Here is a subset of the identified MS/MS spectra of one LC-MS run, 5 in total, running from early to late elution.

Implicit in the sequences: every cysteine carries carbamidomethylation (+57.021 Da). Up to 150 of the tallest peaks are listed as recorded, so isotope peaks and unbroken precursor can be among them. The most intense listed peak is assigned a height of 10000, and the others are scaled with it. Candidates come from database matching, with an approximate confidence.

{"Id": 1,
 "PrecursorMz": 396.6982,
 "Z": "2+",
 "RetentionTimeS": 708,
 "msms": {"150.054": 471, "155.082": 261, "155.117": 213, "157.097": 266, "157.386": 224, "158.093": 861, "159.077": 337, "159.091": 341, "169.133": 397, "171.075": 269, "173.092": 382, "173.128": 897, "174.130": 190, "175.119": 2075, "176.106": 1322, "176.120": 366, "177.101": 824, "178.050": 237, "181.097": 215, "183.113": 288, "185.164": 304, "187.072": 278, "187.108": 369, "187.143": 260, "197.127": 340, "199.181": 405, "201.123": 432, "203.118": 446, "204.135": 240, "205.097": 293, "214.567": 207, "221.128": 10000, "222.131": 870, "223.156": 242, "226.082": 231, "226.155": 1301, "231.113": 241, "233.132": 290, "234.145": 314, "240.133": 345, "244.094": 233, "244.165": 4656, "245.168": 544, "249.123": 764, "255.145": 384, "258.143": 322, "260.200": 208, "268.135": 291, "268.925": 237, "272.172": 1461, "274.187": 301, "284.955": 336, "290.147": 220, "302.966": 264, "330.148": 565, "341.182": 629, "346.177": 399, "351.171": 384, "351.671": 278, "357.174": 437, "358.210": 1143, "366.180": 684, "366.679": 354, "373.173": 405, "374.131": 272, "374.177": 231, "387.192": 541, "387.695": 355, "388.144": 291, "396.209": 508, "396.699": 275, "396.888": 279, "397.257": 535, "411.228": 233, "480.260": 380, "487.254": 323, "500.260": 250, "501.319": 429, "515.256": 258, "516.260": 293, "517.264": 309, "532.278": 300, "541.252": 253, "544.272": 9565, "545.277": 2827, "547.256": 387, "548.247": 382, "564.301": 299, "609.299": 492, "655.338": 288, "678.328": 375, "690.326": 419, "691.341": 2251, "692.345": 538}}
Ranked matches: {"TFGENPK": "firm, 98%"}
Modifications: none
Formula: C35H53N9O12
Mass error: +0.6 ppm
Order not fixed by the main ion series: P6-K7
Annotation:
  221.128 a2
  544.272 y5
  244.165 y2
  545.277 y5 M+1
  691.341 y6
  226.155 y2-H2O
  358.210 y3
  222.131 a2 M+1
  177.101 int FG-CO
  249.123 b2
  341.182 y3-NH3
  245.168 y2 M+1
  692.345 y6 M+1
  346.177 y6²⁺
  159.077 int GE-CO
  487.254 y4
  205.097 int FG
  187.072 int GE
  396.699 parent²⁺
  231.113 b2-H2O
  244.094 int EN
  226.082 int EN-H2O

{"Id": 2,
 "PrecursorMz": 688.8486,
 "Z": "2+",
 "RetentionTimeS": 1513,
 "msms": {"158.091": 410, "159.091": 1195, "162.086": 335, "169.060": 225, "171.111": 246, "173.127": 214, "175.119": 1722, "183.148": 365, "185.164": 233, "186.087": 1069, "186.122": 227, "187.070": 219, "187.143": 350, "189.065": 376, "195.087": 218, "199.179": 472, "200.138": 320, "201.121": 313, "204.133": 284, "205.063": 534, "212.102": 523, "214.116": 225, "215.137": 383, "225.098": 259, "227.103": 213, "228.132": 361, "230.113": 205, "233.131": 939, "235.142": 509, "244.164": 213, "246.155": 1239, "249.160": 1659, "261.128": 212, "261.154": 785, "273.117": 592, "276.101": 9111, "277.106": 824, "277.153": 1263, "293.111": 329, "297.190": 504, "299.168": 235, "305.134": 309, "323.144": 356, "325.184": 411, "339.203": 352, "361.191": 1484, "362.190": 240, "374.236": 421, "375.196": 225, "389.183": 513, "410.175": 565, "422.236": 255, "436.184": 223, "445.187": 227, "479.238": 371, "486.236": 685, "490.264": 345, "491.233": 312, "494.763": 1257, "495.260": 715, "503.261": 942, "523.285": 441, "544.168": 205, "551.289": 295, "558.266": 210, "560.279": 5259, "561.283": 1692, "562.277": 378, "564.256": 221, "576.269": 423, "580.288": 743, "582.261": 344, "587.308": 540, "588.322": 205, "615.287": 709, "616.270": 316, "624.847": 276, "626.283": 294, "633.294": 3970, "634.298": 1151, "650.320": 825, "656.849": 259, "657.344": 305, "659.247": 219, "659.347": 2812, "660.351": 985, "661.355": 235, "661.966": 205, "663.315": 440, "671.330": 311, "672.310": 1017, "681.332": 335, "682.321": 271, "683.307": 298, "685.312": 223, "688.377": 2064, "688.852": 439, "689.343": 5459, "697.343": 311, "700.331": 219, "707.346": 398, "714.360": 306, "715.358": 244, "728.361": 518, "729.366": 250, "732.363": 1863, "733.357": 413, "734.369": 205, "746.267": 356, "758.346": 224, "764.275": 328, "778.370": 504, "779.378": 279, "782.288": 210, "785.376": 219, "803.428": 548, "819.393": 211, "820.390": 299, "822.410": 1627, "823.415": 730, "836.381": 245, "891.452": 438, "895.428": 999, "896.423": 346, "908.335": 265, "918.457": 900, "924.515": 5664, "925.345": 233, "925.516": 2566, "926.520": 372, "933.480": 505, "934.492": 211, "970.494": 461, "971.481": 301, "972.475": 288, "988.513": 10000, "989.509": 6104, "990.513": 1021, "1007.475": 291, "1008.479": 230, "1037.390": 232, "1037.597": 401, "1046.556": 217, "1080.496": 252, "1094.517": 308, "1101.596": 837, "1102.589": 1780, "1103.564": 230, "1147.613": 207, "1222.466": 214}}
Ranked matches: {"AGM[+15.9949]IPLQM[+15.9949]ELGGK": "firm, 99%"}
Modifications: oxidation on M3 and oxidation on M8
Formula: C58H101N15O19S2
Mass error: -1.0 ppm
Order not fixed by the main ion series: A1-M3, M8-E9, G12-K13
Annotation:
  988.513 y9
  276.101 b3
  989.509 y9 M+1
  924.515 y9-CH4SO
  633.294 y6-NH3
  925.516 y9-CH4SO M+1
  361.191 a4
  494.763 y9²⁺
  634.298 y6-NH3 M+1
  990.513 y9 M+2
  1101.596 y10
  650.320 y6
  277.106 b3 M+1
  261.154 y3
  495.260 y9²⁺ M+1
  486.236 b5
  212.102 b3-CH4SO
  728.361 int PLQM[+15.9949]EL
  389.183 b4
  778.370 y7
  970.494 y9-H2O
  891.452 y8
  374.236 y4
  325.184 b4-CH4SO
  1037.597 y10-CH4SO
  926.520 y9-CH4SO M+2
  228.132 int LGG
  339.203 int PLQ
  657.344 parent-CH4SO²⁺ M+1
  971.481 y9-NH3
  551.289 y10²⁺
  204.133 y2
  779.378 y7 M+1
  656.849 parent-CH4SO²⁺
  422.236 b5-CH4SO
  729.366 int PLQM[+15.9949]EL M+1
  362.190 a4 M+1
  186.122 y2-H2O

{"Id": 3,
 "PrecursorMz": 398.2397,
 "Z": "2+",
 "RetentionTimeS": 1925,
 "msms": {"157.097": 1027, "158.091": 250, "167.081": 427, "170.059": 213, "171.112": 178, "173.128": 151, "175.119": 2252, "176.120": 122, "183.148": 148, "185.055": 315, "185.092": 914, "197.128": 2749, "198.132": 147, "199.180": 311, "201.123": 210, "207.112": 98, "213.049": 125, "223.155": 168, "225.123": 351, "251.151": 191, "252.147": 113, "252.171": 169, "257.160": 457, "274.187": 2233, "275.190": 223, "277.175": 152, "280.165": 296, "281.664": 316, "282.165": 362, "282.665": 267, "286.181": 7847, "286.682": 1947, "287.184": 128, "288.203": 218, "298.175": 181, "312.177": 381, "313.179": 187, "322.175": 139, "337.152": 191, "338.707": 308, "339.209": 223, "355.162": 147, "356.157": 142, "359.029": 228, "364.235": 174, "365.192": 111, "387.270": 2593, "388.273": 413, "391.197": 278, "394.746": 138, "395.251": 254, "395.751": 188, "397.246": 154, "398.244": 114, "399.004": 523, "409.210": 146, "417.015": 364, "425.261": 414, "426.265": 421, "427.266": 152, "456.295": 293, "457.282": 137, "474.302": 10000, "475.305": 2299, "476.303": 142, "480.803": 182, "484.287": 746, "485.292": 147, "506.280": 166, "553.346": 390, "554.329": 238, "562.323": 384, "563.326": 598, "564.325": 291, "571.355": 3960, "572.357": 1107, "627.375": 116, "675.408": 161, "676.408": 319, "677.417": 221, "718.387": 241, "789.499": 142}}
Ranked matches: {"[-17.0265]-QLPSIVR": "firm, 99%"}
Modifications: cyclisation to pyroglutamate on the N-terminus
Formula: C36H62N10O10
Mass error: -0.2 ppm
Order not fixed by the main ion series: Q1-L2
Annotation:
  474.302 y4
  286.181 y5²⁺
  571.355 y5
  197.128 a2
  387.270 y3
  475.305 y4 M+1
  175.119 y1
  274.187 y2
  286.682 y5²⁺ M+1
  572.357 y5 M+1
  157.097 int PS-CO
  185.092 int PS
  257.160 y2-NH3
  167.081 int PS-H2O
  388.273 y3 M+1
  553.346 y5-H2O
  225.123 b2
  280.165 int LPS-H2O
  456.295 y4-H2O
  391.197 b4-H2O
  158.091 y1-NH3
  554.329 y5-NH3
  275.190 y2 M+1
  201.123 int SI
  298.175 int LPS
  397.246 int PSIV
  277.175 y5-H2O²⁺
  173.128 int SI-CO
  198.132 a2 M+1
  409.210 b4
  322.175 b3
  287.184 y5²⁺ M+2
  176.120 y1 M+1
  207.112 b2-H2O

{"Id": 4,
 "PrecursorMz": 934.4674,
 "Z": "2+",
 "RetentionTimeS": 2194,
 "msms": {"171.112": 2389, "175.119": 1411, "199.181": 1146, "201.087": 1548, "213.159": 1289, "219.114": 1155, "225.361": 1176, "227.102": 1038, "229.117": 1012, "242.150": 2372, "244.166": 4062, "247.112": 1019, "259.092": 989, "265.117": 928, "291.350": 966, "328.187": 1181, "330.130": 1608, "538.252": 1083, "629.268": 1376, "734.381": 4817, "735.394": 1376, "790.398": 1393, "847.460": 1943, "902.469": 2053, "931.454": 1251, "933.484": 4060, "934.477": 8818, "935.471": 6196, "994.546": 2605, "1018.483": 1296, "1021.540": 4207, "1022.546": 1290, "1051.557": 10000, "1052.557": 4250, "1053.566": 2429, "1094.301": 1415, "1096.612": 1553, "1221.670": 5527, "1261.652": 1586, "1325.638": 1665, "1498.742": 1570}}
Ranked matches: {"AVAEEM[+15.9949]GIGFLGTGFQPK": "good, 90%"}
Modifications: oxidation on M6
Formula: C84H130N20O26S
Mass error: +0.9 ppm
Order not fixed by the main ion series: A1-V2, E4-M6, G7-I8, G12-Q16, P17-K18
Annotation:
  1051.557 y10
  1221.670 y12
  734.381 y7
  1052.557 y10 M+1
  244.166 y2
  994.546 y9
  1053.566 y10 M+2
  171.112 b2
  242.150 b3
  902.469 parent-CH4SO²⁺
  847.460 y8
  330.130 int AEE
  201.087 int AE
  629.268 b6-H2O
  259.092 int EE

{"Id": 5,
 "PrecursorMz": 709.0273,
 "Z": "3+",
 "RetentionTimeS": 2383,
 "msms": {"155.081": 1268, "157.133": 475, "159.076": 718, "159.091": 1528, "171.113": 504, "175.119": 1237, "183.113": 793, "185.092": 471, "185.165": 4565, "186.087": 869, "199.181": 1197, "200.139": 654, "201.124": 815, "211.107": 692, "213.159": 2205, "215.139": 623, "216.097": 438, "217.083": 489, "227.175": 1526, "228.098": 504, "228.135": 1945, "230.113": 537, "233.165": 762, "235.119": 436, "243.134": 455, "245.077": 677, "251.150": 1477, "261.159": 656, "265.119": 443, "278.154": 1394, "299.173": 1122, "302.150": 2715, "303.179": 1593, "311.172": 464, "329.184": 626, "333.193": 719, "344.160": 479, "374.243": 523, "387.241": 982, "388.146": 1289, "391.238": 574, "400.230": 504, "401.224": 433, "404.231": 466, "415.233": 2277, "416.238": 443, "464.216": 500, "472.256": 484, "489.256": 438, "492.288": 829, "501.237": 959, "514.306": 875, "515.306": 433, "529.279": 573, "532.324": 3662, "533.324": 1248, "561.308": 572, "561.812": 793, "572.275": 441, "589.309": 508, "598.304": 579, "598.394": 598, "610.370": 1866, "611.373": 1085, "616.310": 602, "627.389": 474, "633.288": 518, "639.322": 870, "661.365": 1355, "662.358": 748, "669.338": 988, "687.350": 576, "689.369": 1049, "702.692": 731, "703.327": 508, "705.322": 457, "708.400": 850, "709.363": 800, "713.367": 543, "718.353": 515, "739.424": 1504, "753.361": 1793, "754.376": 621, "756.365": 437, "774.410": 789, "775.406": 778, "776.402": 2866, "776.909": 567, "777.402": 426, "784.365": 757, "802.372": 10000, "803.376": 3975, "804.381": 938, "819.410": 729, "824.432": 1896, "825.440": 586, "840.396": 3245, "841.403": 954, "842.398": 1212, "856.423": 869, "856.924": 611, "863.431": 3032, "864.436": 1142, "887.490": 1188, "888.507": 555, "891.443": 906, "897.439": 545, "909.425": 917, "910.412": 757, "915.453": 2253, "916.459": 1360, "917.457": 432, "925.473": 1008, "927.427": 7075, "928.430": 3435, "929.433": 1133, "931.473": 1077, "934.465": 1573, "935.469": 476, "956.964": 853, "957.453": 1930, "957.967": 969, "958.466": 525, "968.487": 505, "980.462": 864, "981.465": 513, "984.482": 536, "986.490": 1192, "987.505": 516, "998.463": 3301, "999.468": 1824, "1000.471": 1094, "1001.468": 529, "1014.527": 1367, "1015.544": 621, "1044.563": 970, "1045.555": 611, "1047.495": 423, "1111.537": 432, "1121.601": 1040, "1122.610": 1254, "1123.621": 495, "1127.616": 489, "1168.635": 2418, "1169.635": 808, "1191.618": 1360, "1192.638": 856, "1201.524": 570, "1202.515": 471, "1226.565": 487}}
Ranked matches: {"VLPGFLGGSADLASSNM[+15.9949]TLMK": "firm, 99%"}
Modifications: oxidation on M17
Formula: C92H153N23O30S2
Mass error: +0.3 ppm
Order not fixed by the main ion series: V1-L2, P3-F5, G7-A10, M20-K21
Annotation:
  927.427 y8
  185.165 a2
  928.430 y8 M+1
  998.463 y9
  840.396 y7
  863.431 y8-CH4SO
  776.402 y7-CH4SO
  302.150 int PGF
  415.233 int LPGF
  213.159 b2
  228.135 int LGG
  999.468 y9 M+1
  753.361 y6
  934.465 y9-CH4SO
  278.154 y2
  1014.527 b11
  864.436 y8-CH4SO M+1
  929.433 y8 M+2
  1000.471 y9 M+2
  689.369 y6-CH4SO
  841.403 y7 M+1
  909.425 y8-H2O
  514.306 b5
  639.322 y5
  980.462 y9-H2O
  956.964 y19²⁺
  492.288 y4
  910.412 y8-NH3
  391.238 y3
  529.279 int PGFLGG
  1001.468 y9 M+3
  981.465 y9-H2O M+1
  464.216 y8²⁺
  1127.616 b12
  1226.565 y11
  472.256 int PGFLG
  935.469 y9-CH4SO M+1
  627.389 b6
  416.238 int LPGF M+1
  216.097 int GSA
  515.306 b5 M+1
  1111.537 y10
  777.402 y7-CH4SO M+1

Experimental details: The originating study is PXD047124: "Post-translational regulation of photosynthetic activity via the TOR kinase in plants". Sampled organism(s): Nicotiana benthamiana. Sample details: material: leaf; treatment: biotin labelling; time: 30 min; extract: streptavidin enrichment of biotinylated proteins. Digestion: trypsin. Peptides were fragmented with HCD and the spectra were recorded on Q Exactive.